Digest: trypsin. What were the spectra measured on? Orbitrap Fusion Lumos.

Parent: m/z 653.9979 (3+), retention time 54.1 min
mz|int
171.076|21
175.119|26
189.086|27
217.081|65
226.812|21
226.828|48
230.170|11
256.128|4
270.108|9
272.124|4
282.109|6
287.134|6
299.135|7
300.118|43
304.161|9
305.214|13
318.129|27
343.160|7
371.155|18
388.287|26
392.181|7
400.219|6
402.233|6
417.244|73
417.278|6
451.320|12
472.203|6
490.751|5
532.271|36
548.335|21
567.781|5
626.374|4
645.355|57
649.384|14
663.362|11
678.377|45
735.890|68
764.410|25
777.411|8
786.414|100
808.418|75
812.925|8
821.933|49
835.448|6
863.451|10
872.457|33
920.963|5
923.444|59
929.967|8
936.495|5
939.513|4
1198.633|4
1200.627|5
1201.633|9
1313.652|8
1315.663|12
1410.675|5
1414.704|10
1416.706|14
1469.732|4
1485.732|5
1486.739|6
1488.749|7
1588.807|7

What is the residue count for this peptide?
The peptide is 14 residues long.

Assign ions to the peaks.
175.119 y1
189.086 a2
217.081 b2
287.134 y2-NH3
300.118 b3-H2O
304.161 y2
305.214 whole tag
318.129 b3
371.155 b4-H2O
392.181 int. DYL
400.219 y3-NH3
417.244 y3
472.203 b5-H2O
532.271 y4
548.335 int. DK[TMTpro]
567.781 b8-H2O++
645.355 y5
649.384 int. TDK[TMTpro]
663.362 int. DK[TMTpro]D
678.377 y8++
735.890 y9++
764.410 int. TDK[TMTpro]D
777.411 y10-H2O++
786.414 y10++
808.418 y6
812.925 y11-H2O++
821.933 y11++
863.451 y12-H2O++
872.457 y12++
920.963 y13-H2O++
923.444 y7
929.967 y13++

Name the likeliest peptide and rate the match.
TDTATDK[TMTpro]DYLDIER (0.99)

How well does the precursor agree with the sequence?
Using the theoretical m/z of 653.9992, one obtains an error of -2.0 ppm.

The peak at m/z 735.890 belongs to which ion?
m/z 735.890 is y9++: the last 9 residues (DKDYLDIER), charge 2+.

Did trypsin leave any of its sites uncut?
The missed-cleavage count is 1, with no cut after K7.

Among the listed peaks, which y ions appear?
y1, y2, y3, y4, y5, y6, y7, y8, y9, y10, y11, y12 and y13.